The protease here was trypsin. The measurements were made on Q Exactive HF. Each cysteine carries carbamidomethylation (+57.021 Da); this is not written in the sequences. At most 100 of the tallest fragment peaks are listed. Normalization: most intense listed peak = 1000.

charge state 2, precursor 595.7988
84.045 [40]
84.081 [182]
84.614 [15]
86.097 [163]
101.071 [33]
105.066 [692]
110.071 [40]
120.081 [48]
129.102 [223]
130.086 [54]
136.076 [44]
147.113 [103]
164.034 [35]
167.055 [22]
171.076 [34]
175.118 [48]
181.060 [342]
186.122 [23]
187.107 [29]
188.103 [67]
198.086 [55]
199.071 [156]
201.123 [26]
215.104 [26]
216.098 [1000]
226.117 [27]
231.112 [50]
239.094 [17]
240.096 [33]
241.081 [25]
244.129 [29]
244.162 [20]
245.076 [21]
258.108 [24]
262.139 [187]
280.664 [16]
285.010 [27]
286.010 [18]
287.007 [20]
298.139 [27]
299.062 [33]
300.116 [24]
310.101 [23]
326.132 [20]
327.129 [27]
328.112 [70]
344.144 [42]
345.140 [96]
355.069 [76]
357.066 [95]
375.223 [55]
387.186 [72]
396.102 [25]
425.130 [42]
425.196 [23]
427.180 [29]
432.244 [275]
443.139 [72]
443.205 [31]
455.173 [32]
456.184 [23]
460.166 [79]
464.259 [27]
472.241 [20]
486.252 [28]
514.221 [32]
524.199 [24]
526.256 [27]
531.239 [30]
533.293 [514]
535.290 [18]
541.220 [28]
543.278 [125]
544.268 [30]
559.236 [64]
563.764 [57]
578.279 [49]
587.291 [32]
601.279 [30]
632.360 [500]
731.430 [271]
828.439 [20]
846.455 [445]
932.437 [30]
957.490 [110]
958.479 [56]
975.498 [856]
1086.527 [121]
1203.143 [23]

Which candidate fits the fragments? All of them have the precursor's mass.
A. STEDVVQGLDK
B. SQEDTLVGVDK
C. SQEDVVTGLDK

C = SQEDVVTGLDK. Matched b and y fragment ions: 4 for A, 8 for B and 13 for C.

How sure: firm
Ion assignments:
216.098,b2
975.498,y9
533.293,y5
632.360,y6
846.455,y8
432.244,y4
731.430,y7
129.102,y1-H2O
262.139,y2
84.081,imm. K-NH3
86.097,imm. L/I
199.071,b2-NH3
543.278,y10-H2O^2
1086.527,y10-NH3
957.490,y9-H2O
147.113,y1
345.140,b3
460.166,b4
443.139,b4-NH3
387.186,int(TGLD)
328.112,b3-NH3
188.103,a2
559.236,b5
958.479,y9-NH3
375.223,y3
198.086,b2-H2O
130.086,y1-NH3
344.144,int(EDV)
84.045,imm. E-H2O
101.071,imm. Q
240.096,int(QE-H2O)
531.239,a5
244.129,y2-H2O
187.107,int(DV-CO)
541.220,b5-H2O
327.129,b3-H2O
215.104,int(DV)
201.123,int(VT)
258.108,int(QE)
245.076,int(ED)
828.439,y8-H2O
326.132,int(EDV-H2O)